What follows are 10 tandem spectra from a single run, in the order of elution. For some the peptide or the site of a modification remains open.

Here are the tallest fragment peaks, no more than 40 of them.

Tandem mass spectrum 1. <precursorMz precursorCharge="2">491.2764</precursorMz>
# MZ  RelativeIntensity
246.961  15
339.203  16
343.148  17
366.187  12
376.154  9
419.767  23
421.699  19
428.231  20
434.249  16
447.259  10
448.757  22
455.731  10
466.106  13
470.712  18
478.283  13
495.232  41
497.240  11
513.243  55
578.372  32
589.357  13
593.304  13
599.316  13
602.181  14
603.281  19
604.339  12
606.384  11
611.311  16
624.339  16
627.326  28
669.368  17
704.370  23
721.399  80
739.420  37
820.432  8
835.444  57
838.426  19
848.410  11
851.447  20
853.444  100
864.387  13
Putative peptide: KNIIHDNK [secure]
Mods: none
Bonds covered: 6 of 7
Peak annotations: 339.203 b3-NH3, 495.232 y4-H2O, 513.243 y4, 589.357 b5-NH3, 606.384 b5, 704.370 b6-NH3, 721.399 b6, 739.420 y6, 835.444 b7, 853.444 y7

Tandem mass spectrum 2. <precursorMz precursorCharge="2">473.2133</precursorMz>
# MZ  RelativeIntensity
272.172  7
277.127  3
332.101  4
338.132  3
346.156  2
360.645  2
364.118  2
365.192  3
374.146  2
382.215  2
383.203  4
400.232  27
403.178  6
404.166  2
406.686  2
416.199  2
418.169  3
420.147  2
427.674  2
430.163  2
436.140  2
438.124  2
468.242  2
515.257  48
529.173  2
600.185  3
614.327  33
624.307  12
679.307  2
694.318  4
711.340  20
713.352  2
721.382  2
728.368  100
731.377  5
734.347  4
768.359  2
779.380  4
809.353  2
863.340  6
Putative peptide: GC[+57.0215]NVDQPR [secure]
Mods: carbamidomethylation on C2
Bonds covered: 5 of 7
Peak annotations: 272.172 y2, 332.101 b3, 383.203 y3-NH3, 400.232 y3, 515.257 y4, 529.173 b5-NH3, 614.327 y5, 711.340 y6-NH3, 728.368 y6

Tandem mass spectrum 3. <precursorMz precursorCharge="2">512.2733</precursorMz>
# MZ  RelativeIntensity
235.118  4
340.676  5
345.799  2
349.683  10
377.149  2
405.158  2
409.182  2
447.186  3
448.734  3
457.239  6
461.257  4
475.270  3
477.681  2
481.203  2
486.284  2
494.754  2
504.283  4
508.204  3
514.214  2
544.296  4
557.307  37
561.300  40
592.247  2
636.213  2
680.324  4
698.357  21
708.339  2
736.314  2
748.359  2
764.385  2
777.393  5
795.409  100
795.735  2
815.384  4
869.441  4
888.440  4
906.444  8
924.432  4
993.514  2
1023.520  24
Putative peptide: VEPHSEGLR [probable]
Mods: none
Bonds covered: 4 of 8
Peak annotations: 235.118 int PH, 340.676 y6-H2O++, 349.683 y6++, 457.239 y4-NH3, 561.300 y5, 698.357 y6, 736.314 b7, 777.393 y7-H2O, 795.409 y7, 906.444 y8-H2O, 1023.520 prec

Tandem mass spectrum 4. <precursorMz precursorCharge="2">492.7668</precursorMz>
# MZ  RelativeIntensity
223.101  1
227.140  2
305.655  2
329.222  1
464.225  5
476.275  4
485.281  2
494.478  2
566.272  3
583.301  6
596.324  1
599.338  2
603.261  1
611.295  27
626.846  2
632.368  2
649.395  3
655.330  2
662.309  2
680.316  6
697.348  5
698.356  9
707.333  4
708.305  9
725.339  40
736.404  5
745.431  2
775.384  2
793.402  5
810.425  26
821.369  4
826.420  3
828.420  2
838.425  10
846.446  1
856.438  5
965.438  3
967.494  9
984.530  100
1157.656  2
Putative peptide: RSYGFNIK [secure]
Mods: none
Bonds covered: 5 of 7
Peak annotations: 464.225 b4, 583.301 a5, 611.295 b5, 697.348 a6, 707.333 b6-H2O, 708.305 b6-NH3, 725.339 b6, 810.425 y7-H2O, 828.420 y7, 838.425 b7, 984.530 prec

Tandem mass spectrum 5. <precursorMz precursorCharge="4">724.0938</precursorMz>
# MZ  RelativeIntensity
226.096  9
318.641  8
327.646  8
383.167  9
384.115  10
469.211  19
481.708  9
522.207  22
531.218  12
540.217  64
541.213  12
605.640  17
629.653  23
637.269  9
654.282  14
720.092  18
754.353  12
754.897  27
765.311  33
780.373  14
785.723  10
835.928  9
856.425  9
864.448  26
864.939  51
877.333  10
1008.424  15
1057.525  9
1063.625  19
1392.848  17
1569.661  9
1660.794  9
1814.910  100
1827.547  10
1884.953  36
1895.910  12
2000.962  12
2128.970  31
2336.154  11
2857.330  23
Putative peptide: YM[+15.9949]QTPQENASGYDQNSPINHVDKLK [probable]
Mods: oxidation on M2
Bonds covered: 8 of 24
Peak annotations: 522.207 b4-H2O, 540.217 b4, 605.640 y16+++, 637.269 b5, 765.311 b6, 835.928 y14++, 864.448 y15++, 877.333 b7-NH3, 1008.424 b8, 1063.625 y9, 1814.910 y16, 2336.154 y21-H2O

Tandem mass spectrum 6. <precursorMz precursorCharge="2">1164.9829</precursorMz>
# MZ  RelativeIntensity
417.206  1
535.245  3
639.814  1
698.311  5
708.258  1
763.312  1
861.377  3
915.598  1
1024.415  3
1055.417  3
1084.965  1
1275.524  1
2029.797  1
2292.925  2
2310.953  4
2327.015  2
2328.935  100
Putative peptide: TSIDGSSDEYSYYYYGSSER [probable]
Mods: none
Bonds covered: 5 of 19
Peak annotations: 535.245 y5, 698.311 y6, 763.312 b8, 861.377 y7, 1055.417 b10, 2328.935 prec

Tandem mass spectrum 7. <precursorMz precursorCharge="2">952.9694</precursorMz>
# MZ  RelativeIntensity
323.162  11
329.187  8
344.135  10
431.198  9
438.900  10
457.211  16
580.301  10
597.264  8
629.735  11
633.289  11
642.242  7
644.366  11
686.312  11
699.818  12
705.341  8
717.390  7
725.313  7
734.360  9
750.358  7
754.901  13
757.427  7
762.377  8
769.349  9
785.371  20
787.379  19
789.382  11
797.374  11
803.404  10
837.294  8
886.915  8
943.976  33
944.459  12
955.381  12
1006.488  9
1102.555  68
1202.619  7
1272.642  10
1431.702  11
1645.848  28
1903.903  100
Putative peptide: EMTIGTAVPSQEELNSAK [uncertain]
Peak annotations: 457.211 b4-H2O, 633.289 b6, 686.312 b7-H2O, 785.371 b8-H2O, 803.404 b8, 943.976 prec-H2O++, 944.459 prec-NH3++, 1102.555 y10, 1272.642 y12

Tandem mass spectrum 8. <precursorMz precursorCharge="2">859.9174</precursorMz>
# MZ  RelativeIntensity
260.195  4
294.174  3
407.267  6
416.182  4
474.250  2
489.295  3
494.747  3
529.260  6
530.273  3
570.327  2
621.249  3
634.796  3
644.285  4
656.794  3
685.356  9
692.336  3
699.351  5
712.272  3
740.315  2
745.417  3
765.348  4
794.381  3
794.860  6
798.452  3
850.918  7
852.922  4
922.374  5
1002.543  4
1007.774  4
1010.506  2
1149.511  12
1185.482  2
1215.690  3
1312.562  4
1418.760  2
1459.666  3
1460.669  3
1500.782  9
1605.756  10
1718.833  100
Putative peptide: GDKDLDNYIDYFKL [secure]
Mods: none
Bonds covered: 9 of 13
Peak annotations: 260.195 y2, 407.267 y3, 416.182 b4, 529.260 b5, 570.327 y4, 644.285 b6, 656.794 b11++, 685.356 y5, 740.315 b7-H2O, 794.381 b13++, 798.452 y6, 850.918 prec-H2O++, 1149.511 b10, 1312.562 b11, 1459.666 b12, 1460.669 b12 13C, 1718.833 prec

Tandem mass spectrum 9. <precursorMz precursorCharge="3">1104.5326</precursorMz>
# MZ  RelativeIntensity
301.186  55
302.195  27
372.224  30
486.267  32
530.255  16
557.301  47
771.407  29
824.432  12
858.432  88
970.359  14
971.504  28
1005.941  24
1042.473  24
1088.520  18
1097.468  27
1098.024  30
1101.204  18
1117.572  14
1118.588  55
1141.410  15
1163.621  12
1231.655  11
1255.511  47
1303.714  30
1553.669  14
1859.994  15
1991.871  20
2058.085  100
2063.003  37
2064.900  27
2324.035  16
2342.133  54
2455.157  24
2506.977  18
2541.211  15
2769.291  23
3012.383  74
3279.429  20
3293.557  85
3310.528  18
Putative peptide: AMEASSNDYGDLPTVLSGNSAIFISDVANAPGK [probable]
Mods: none
Bonds covered: 13 of 32
Peak annotations: 301.186 y3, 372.224 y4, 486.267 y5, 557.301 y6, 771.407 y8, 824.432 y17++, 858.432 y9, 971.504 y10, 1118.588 y11, 1141.410 b11, 1163.621 y24-NH3++, 1231.655 y12, 1859.994 y19, 1991.871 b20-H2O, 2058.085 y21, 2324.035 b23-NH3, 2541.211 b25

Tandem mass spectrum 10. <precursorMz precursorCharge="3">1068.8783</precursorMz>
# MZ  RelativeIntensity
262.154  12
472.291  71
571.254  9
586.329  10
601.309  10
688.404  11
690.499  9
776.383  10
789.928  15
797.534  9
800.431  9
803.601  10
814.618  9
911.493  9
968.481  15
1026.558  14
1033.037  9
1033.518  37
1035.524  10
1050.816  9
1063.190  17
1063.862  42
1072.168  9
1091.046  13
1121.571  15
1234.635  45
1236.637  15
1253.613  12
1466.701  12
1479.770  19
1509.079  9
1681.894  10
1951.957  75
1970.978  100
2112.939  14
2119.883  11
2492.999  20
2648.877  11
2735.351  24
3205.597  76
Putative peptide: KMVELLDEYIPFVTGSEINDDPLNPISR [probable]
Mods: none
Bonds covered: 9 of 27
Peak annotations: 262.154 y2, 472.291 y4, 586.329 y5, 911.493 y8, 1033.037 b18++, 1033.518 y19-H2O++, 1063.190 prec-NH3+++, 1121.571 b9, 1234.635 b10, 1236.637 y11-NH3, 1253.613 b22++, 1951.957 b17, 1970.978 y18

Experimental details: Source organism: Flavobacterium johnsoniae. The enzyme used for digestion was trypsin. Instrument used: timsTOF Pro.